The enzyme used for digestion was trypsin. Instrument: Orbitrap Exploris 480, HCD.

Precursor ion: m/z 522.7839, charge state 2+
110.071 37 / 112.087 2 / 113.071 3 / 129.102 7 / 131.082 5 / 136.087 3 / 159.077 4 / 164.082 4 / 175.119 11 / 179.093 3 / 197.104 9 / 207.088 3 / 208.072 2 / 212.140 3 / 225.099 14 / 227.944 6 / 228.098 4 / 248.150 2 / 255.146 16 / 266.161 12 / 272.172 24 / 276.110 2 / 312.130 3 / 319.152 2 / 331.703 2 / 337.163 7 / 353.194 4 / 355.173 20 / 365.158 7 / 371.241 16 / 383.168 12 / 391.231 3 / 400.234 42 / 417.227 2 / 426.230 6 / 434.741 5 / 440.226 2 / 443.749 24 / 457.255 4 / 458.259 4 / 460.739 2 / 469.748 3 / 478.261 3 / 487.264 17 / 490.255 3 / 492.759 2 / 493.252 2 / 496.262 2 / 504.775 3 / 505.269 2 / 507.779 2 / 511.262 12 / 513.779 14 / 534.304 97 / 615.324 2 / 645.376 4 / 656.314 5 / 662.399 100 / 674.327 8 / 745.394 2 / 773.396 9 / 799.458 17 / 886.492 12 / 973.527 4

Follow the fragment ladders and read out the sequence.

Taking the precursor at m/z 522.7839 with its charge of 2+, we get a neutral mass of 1043.553 Da.

Series: y; read from: C-terminus; start: water plus a proton (19.018):
y1 175.119: +156.101 = R
y2 272.172: +97.053 = P
y3 371.241: +99.069 = V
y4 534.304: +163.063 = Y
y5 662.399: +128.095 = K
y6 799.458: +137.059 = H
y7 886.492: +87.034 = S
y8 973.527: +87.035 = S
What is left from the last y ion to MH+: 71.03 = A

With a proton (1.007) as the starting point, the b ladder from the N-terminus reads:
b2 159.077: +158.070 = a gap that fits A + S, or G + T (order open)
b4 383.168: +224.091 = a gap that fits H + S (order open)
b5 511.262: +128.094 = K
b6 674.327: +163.065 = Y
b7 773.396: +99.069 = V
Step from the last b ion to MH+ less water: 253.15 = a gap that fits P + R (order open)

ASSHKYVPR, calculated mass 1043.551 Da, is the peptide that was matched.

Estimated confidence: 0.99
What each peak is:
110.071: Imm-H
112.087: Imm-R-17
131.082: a2
159.077: b2
175.119: y1
197.104: int. SH-28
207.088: int. SH-18
225.099: int. SH
228.098: b3-18
255.146: y2-17
266.161: int. HK
272.172: y2
312.130: int. SSH
331.703: y5(2+)
353.194: int. SHK
355.173: a4
365.158: b4-18
371.241: y3
383.168: b4
391.231: int. KYV
400.234: y6(2+)
434.741: y7-18(2+)
440.226: int. SSHK
443.749: y7(2+)
478.261: y8-18(2+)
487.264: y8(2+)
493.252: b5-18
511.262: b5
513.779: precursor-18(2+)
534.304: y4
645.376: y5-17
656.314: b6-18
662.399: y5
674.327: b6
773.396: b7
799.458: y6
886.492: y7
973.527: y8